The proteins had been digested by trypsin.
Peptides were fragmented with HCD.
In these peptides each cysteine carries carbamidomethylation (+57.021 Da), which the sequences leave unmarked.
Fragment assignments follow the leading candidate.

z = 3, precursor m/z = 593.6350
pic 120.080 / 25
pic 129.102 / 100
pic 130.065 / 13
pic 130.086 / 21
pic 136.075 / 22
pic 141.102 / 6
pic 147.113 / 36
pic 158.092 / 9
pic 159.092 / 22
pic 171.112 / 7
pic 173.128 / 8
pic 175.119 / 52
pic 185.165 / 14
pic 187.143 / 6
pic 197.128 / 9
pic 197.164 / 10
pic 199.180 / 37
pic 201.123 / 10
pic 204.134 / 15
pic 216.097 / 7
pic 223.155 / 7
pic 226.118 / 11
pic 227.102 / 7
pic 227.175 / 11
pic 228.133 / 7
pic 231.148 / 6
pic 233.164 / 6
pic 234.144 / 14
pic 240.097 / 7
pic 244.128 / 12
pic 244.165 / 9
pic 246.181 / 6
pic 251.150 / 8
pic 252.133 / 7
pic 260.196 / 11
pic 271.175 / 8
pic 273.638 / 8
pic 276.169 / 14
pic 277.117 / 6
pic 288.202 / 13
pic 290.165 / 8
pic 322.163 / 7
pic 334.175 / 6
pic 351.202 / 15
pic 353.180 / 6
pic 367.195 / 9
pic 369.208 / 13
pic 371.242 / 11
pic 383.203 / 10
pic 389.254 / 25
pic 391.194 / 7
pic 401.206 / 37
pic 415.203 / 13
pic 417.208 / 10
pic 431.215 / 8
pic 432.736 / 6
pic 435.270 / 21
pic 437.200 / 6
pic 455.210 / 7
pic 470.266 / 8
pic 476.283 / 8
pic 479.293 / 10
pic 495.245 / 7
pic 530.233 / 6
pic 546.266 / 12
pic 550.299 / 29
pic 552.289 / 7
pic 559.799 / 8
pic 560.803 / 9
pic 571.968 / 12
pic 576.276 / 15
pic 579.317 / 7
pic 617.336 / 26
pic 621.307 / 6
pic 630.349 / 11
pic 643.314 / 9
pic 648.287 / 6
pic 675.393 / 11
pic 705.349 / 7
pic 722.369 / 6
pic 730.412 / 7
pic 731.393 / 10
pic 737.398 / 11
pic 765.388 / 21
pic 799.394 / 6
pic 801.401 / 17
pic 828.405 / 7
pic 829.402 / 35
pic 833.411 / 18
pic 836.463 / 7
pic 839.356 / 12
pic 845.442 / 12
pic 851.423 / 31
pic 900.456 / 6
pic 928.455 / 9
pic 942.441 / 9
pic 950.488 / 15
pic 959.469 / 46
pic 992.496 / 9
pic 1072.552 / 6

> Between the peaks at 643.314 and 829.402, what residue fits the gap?
Peak-to-peak difference 186.088; matches tryptophan (W), residue mass 186.079.

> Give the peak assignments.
{"147.113": "y1 +K", "204.134": "y2 +G", "351.202": "y3 +F", "479.293": "y4 +K", "722.369": "y6 +QD", "851.423": "y7 +E", "950.488": "y8 +V", "833.411": "y13^2", "546.266": "b4", "273.638": "b4^2", "643.314": "b5 +P", "322.163": "b5^2", "829.402": "b6 +W", "415.203": "b6^2", "928.455": "b7 +V", "129.102": "y1-H2O", "130.086": "y1-NH3", "334.175": "y3-NH3", "705.349": "y6-NH3", "353.180": "y6-NH3^2", "417.208": "y7-H2O^2", "197.128": "b2-CH4SO", "801.401": "a6", "383.203": "internal-REP", "391.194": "internal-DKF", "530.233": "internal-M(ox)REP", "120.080": "imm F", "159.092": "imm W"}

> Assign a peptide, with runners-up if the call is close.
IM(ox)REPWVEQDKFGK
Reliability: high, 99%
Also possible: n/a

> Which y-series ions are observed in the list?
y1, y2, y3, y4, y6, y7, y8 and y13.